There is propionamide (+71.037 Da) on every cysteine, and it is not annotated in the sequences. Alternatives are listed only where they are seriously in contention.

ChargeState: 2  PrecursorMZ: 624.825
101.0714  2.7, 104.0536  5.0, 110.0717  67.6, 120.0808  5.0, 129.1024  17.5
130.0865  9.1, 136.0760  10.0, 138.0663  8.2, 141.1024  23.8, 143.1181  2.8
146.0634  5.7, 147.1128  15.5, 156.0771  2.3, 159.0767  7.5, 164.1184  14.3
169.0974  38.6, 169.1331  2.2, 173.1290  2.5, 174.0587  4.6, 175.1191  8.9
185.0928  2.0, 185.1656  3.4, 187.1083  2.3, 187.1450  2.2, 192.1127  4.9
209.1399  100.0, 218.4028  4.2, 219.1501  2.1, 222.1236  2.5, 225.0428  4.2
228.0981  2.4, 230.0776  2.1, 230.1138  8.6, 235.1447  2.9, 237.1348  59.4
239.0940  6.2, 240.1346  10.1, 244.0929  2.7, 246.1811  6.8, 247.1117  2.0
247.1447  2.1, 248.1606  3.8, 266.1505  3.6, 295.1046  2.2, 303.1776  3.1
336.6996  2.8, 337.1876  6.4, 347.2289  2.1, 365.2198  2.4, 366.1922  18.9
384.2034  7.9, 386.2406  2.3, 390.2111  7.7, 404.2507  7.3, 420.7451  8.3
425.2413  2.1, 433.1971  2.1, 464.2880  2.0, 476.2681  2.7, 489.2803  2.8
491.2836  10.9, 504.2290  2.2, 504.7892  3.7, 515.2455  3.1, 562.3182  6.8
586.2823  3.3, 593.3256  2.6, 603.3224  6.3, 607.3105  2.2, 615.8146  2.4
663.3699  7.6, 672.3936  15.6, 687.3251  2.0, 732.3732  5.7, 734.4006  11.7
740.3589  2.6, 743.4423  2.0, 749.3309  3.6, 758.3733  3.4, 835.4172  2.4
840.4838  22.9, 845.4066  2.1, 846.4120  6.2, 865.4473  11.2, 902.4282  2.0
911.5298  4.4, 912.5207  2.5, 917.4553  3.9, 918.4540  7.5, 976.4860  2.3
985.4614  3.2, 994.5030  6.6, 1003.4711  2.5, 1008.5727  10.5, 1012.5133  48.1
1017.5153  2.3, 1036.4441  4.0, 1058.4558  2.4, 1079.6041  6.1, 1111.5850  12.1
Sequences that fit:
* HVFMATASGTVK [99%]
Modifications: none | Molecular formula: C55H89N15O16S | Matched intensity: 57% | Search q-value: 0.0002 | Neutral mass: 1247.635 Da | Residues the ladder does not order: none
Peak identities: a2 (209.14) | imm H (110.07) | b2 (237.13) | y10 (1012.51) | b3-H2O (366.19) | y1-H2O (129.10) | y1 (147.11) | y11 (1111.59) | y8 (734.40) | y9 (865.45) | y5 (491.28) | y1-NH3 (130.09) | b3 (384.20) | y7 (663.37) | int AS (159.08) | y4 (404.25) | y2 (246.18) | y6 (562.32) | y10-H2O (994.50) | imm M (104.05) | imm F (120.08) | b7 (758.37) | b5 (586.28) | b10-H2O (985.46) | b4 (515.25) | b7-H2O (740.36) | b10 (1003.47) | precursor-H2O++ (615.81) | y4-H2O (386.24) | int VF (247.14) | y3 (347.23) | int VF-CO (219.15) | b8 (845.41) | b6 (687.33) | b9 (902.43)

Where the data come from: Proteins were cut into peptides with trypsin. Which instrument? Q Exactive.